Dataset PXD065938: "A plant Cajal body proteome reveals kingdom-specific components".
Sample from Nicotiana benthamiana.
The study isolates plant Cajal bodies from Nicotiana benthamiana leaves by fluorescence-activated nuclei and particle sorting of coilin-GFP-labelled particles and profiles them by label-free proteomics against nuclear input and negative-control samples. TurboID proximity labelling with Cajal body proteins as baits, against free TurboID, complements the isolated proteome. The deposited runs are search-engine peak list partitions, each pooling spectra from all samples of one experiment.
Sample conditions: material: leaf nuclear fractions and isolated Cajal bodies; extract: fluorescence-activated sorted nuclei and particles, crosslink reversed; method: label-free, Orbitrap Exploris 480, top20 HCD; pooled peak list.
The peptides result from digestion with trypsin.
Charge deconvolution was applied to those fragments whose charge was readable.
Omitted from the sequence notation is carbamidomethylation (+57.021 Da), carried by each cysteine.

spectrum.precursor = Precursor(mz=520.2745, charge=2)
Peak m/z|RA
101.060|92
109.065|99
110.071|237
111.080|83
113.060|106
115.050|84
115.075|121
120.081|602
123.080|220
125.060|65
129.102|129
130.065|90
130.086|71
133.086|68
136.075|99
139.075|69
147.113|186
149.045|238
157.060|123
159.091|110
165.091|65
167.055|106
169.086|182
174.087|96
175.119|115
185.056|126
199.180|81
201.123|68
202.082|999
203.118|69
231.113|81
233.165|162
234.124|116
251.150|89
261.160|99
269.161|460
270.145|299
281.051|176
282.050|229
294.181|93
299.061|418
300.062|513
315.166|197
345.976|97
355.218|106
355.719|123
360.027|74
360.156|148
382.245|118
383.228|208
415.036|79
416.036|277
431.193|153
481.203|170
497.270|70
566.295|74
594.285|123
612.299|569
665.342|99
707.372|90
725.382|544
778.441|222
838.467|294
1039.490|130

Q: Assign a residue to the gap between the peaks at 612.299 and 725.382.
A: It works out to 113.083, which fits leucine or isoleucine (L/I) (residue mass 113.084).

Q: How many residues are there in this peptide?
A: The peptide has 9 residues.

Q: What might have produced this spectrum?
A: SNLLDDLHL
Probability correct: 0.99

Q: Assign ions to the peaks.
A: 269.161 -> y2, 382.245 -> y3, 497.270 -> y4, 612.299 -> y5, 725.382 -> y6, 838.467 -> y7, 202.082 -> b2, 315.166 -> b3, 251.150 -> y2-H2O, 594.285 -> y5-H2O, 707.372 -> y6-H2O, 185.056 -> b2-NH3, 174.087 -> a2, 481.203 -> int. DDLH, 110.071 -> imm H

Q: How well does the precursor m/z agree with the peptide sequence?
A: Referenced to the computed m/z of 520.2746, the error is -0.1 ppm.

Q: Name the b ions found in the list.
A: b2 and b3.